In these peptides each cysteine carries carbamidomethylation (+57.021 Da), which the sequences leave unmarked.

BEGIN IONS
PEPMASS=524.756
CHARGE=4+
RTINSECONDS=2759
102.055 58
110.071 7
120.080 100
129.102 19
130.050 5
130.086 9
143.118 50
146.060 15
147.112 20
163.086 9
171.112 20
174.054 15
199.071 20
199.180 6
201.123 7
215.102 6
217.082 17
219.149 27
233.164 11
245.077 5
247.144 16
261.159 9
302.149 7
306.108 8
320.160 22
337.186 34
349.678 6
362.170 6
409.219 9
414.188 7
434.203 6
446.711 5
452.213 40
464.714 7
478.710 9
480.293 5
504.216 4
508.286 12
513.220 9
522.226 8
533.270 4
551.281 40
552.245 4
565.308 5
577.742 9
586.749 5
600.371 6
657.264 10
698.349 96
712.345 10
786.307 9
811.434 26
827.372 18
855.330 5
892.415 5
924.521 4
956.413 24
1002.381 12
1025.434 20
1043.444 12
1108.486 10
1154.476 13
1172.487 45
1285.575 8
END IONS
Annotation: 147.112 is y1, 337.186 is y2, 452.213 is y3, 551.281 is y4, 698.349 is y5, 349.678 is y5 2+, 811.434 is y6, 924.521 is y7, 171.112 is b2, 409.219 is b4, 508.286 is b5, 565.308 is b6, 712.345 is b7, 827.372 is b8, 414.188 is b8 2+, 956.413 is b9, 478.710 is b9 2+, 1043.444 is b10, 522.226 is b10 2+, 1172.487 is b11, 586.749 is b11 2+, 1285.575 is b12, 129.102 is y1-H2O, 130.086 is y1-NH3, 320.160 is y2-NH3, 434.203 is y3-H2O, 533.270 is y4-H2O, 892.415 is b9-CH4SO, 1025.434 is b10-H2O, 513.220 is b10-H2O 2+, 1108.486 is b11-CH4SO, 1154.476 is b11-H2O, 577.742 is b11-H2O 2+, 143.118 is a2, 480.293 is a5, 199.071 is int. ES-H2O, 201.123 is int. VT, 215.102 is int. VD, 217.082 is int. ES, 219.149 is int. FV-CO, 233.164 is int. IF-CO, 245.077 is int. DE, 247.144 is int. FV, 261.159 is int. IF, 306.108 is int. DW(kyn), 362.170 is int. FVD, 552.245 is int. FVDW(kyn), 102.055 is Imm-E, 110.071 is Imm-H, 120.080 is Imm-F
Peptide call: AVTHVGM(ox)DESEIIFVDW(kyn)K - 90%
Molecular formula: C93H142N22O31S
Intensity explained: 89%
Bonds covered: 15 of 17
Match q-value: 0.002
Measured neutral mass: 2094.995 Da

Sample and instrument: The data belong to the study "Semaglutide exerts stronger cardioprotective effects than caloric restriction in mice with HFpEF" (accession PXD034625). Sample: Mus musculus. Enzyme: trypsin. Precursor fragmentation: HCD.